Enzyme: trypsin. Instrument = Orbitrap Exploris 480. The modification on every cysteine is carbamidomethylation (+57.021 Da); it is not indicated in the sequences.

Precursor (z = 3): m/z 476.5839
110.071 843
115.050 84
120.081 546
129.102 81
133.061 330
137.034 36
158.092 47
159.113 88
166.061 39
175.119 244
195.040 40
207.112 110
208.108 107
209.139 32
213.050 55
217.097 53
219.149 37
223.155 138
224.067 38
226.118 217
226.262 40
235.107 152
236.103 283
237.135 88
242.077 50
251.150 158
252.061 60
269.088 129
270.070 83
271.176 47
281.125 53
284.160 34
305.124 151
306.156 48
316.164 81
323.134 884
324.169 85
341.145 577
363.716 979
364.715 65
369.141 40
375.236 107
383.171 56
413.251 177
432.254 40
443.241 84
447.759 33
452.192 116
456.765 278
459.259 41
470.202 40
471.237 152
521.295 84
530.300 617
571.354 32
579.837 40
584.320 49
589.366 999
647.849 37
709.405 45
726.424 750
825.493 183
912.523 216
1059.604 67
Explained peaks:
- y1, 175.119
- y3, 375.236
- y5, 589.366
- y6, 726.424
- y6++, 363.716
- y7, 825.493
- y7++, 413.251
- y8, 912.523
- y8++, 456.765
- y9, 1059.604
- y9++, 530.300
- y10++, 579.837
- b2, 213.050
- b3, 270.070
- b4, 369.141
- y1-NH3, 158.092
- y2-NH3, 271.176
- y4-NH3, 459.259
- y5-H2O, 571.354
- y6-NH3, 709.405
- y8-H2O++, 447.759
- y9-H2O++, 521.295
- y12-H2O++, 647.849
- b2-H2O, 195.040
- b3-H2O, 252.061
- a3, 242.077
- a4, 341.145
- internal FS-CO, 207.112
- internal VH-CO, 209.139
- internal FS-H2O, 217.097
- internal HI-CO, 223.155
- internal FS, 235.107
- internal VH, 237.135
- internal HI, 251.150
- internal FSVH, 471.237
- imm. H, 110.071
- imm. F, 120.081
Shortlist:
1. DN(-nh3)GVFSVHITSLR | 0.40
Observed mass: 1426.730 Da